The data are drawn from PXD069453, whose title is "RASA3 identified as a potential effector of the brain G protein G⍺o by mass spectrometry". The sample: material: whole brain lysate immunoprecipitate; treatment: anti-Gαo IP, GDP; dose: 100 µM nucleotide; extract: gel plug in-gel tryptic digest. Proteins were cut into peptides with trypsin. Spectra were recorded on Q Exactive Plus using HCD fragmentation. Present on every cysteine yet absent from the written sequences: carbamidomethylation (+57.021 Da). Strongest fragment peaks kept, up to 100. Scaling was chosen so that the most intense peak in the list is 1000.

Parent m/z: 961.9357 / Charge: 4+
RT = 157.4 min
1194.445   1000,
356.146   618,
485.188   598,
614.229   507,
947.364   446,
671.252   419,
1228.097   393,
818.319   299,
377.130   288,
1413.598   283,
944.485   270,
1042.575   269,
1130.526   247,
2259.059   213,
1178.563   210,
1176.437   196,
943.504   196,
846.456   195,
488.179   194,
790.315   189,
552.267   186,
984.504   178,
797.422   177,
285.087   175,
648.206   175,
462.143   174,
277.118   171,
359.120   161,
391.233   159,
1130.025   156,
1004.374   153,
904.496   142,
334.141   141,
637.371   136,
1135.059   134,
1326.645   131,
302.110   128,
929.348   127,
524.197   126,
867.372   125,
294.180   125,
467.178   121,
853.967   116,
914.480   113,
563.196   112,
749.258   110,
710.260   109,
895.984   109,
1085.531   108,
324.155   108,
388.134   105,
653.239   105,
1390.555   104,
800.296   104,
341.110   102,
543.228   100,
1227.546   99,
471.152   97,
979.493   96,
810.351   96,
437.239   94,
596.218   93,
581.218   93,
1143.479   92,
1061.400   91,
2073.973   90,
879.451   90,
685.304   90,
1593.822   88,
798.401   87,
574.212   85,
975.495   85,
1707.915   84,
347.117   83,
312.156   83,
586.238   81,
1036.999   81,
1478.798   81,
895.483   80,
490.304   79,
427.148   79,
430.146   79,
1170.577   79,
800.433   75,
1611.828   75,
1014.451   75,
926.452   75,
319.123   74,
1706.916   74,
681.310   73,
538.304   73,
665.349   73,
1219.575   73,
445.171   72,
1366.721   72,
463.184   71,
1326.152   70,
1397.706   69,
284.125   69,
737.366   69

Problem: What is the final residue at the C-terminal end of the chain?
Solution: That is aspartate (D).

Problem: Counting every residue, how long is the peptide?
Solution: The peptide has 34 residues.

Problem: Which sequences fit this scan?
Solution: VPPPVFYNKPPEIDITCWDADPVPEEEEGFEGGD
Reliability: 99%

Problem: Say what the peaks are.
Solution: y_4+ at 377.130, y_5+ at 524.197, y_6+ at 581.218, y_7+ at 710.260, y_11+ at 1194.445, y_13+ at 1390.555, b_3+ at 294.180, b_4+ at 391.233, b_5+ at 490.304, b_6+ at 637.371, b_7+ at 800.433, b_8+ at 914.480, b_9+ at 1042.575, b_13+ at 1478.798, b_14+ at 1593.822, b_14++ at 797.422, b_15+ at 1706.916, b_15++ at 853.967, b_16++ at 904.496, b_17++ at 984.504, b_19++ at 1135.059, b_20++ at 1170.577, b_21++ at 1228.097, b_23++ at 1326.152, y_4-H2O+ at 359.120, y_11-H2O+ at 1176.437, b_16-H2O++ at 895.483, b_16-NH3++ at 895.984, b_17-H2O++ at 975.495, b_21-NH3++ at 1219.575, ADP internal at 284.125, DPV internal at 312.156, PPE internal at 324.155, EGF internal at 334.141, PEE internal at 356.146, EEE internal at 388.134, PPEI internal at 437.239, CWD internal at 462.143, EEGF internal at 463.184, PEEE internal at 485.188, WDAD internal at 488.179, PPPVF internal at 538.304, PPEID internal at 552.267, TCWD internal at 563.196, PEEEE internal at 614.229, PPEIDI internal at 665.349, PEEEEG internal at 671.252, PVPEEE internal at 681.310, b_23++ iso1 at 1326.645, b_15+ iso1 at 1707.915

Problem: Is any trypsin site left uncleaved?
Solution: Missed sites: 0.

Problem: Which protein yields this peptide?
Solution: Drebrin (Dbn1, Q9QXS6), residues 673 to 706.

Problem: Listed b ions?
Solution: b3, b4, b5, b6, b7, b8, b9, b13, b14, b15, b16, b17, b19, b20, b21 and b23.